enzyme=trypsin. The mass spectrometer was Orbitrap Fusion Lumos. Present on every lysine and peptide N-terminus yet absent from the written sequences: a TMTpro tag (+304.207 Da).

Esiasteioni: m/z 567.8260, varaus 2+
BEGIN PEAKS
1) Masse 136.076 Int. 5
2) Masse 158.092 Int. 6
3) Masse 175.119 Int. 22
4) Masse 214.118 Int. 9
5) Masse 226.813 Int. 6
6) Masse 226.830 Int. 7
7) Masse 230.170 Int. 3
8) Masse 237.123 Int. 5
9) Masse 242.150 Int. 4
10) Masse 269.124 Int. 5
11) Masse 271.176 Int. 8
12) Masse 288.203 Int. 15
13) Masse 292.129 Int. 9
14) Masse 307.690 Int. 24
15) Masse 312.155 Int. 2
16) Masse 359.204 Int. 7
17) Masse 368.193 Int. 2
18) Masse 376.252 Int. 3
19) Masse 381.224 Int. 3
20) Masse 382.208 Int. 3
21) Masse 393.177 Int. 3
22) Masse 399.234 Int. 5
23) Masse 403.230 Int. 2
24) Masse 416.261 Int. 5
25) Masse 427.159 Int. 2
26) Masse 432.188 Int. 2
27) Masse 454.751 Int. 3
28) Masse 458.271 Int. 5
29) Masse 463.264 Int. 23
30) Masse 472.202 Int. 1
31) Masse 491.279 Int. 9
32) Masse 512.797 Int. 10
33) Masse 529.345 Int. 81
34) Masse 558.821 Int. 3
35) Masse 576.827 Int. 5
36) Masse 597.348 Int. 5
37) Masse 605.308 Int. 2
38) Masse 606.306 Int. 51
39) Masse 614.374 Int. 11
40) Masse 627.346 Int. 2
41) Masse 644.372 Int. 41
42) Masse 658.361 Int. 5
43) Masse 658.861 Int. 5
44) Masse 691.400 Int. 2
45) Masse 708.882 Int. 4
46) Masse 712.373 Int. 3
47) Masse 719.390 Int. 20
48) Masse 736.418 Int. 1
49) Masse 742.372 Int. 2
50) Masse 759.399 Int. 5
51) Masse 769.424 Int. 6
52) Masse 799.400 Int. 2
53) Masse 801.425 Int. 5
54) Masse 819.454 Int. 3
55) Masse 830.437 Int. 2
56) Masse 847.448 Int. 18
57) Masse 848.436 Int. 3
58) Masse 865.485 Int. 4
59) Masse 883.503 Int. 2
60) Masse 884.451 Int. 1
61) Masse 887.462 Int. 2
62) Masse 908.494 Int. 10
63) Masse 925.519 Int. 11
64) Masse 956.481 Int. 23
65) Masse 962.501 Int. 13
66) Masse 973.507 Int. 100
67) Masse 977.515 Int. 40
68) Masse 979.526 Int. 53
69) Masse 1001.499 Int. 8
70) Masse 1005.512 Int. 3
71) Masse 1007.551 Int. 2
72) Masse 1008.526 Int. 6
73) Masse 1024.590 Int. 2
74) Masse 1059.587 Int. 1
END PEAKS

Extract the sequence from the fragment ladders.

The precursor at m/z 567.8260 with charge 2+ has a neutral mass of 1133.637 Da.

y ladder, starting at 19.018 for water plus a proton, read from the C-terminus:
y1 175.119: +156.101 = R
y2 288.203: +113.084 = L/I
y3 416.261: +128.058 = Q
y4 529.345: +113.084 = L/I
y5 644.372: +115.027 = D
y6 759.399: +115.027 = D
From the final y ion to the full peptide (MH+): 375.25 = A with the terminal +304.21

Start at 1.007 (a proton) and follow the b series from the N-terminus:
b1 376.252: +375.245 = A with the terminal +304.21
b2 491.279: +115.027 = D
b3 606.306: +115.027 = D
b4 719.390: +113.084 = L/I
b5 847.448: +128.058 = Q
MH+ - H2O - last b ion: 269.19 = a gap consistent with L/I + R

Match: ADDIQIR, calculated mass 1133.637 Da. The steps do not tell L from I, so the letters chosen there are not shown by the ladders.

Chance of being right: 0.99
Peak annotations:
ion	m/z
y1-NH3	158.092
y1	175.119
y2-NH3	271.176
y2	288.203
b1	376.252
y3-NH3	399.234
y3	416.261
internal DDIQ	472.202
b2	491.279
y4	529.345
precursor-H2O(2+)	558.821
b3	606.306
y5-NH3	627.346
y5	644.372
b4	719.390
y6-NH3	742.372
y6	759.399
a5	819.454
b5	847.448